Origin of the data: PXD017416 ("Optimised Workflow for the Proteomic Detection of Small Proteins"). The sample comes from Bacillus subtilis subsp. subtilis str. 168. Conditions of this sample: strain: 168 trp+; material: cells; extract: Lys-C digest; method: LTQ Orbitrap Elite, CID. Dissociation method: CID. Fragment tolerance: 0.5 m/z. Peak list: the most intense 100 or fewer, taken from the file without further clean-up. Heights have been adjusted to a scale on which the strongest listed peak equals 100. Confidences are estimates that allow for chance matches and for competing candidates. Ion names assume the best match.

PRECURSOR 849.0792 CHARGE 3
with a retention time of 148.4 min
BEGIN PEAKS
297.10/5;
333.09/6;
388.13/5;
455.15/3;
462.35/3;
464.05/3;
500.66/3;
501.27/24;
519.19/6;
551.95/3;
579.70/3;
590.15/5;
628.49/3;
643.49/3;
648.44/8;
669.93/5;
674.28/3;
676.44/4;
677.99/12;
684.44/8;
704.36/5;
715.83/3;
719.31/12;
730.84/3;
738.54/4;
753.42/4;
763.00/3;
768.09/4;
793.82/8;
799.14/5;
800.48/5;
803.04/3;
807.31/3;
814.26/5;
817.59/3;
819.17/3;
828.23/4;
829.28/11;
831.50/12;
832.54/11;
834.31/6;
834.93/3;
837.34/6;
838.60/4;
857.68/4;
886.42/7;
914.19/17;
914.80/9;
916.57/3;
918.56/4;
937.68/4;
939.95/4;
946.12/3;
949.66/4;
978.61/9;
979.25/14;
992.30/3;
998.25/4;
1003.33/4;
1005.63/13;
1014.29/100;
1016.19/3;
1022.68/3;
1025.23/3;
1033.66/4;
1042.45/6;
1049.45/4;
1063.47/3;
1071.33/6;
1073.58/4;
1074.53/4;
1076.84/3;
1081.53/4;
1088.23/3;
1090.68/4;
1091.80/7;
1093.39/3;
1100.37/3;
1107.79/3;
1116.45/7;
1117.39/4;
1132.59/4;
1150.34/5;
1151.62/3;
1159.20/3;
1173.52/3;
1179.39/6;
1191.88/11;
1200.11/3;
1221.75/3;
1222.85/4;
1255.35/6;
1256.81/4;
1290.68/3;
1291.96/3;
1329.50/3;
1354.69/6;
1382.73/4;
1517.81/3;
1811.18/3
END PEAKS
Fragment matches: 333.09 = y3 | 648.44 = y6 | 918.56 = y9 | 1033.66 = y10 | 1090.68 = y11 | 1290.68 = y13 | 800.48 = y16++ | 857.68 = y17++ | 914.19 = y18++ | 978.61 = y19++ | 1014.29 = y20++ | 519.19 = b4 | 590.15 = b5 | 719.31 = b6 | 1354.69 = b12 | 677.99 = b12++ | 1200.11 = b23++ | 1073.58 = y11-NH3 | 388.13 = b3-H2O | 501.27 = b4-H2O
Top candidate: (carb)-DC(cam)SIAEINPLVVTGDGNVMALDAK, 90%
Molecular formula: C106H177N29O39S2 | Monoisotopic mass: 2544.2200 Da | Error: -1.7 ppm | Matched intensity: 39% | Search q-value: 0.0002 | Organism: Bacillus subtilis | Order not fixed by the main ion series: D1-I4, P9-V11, G16-V18, M19-L21, D22-A23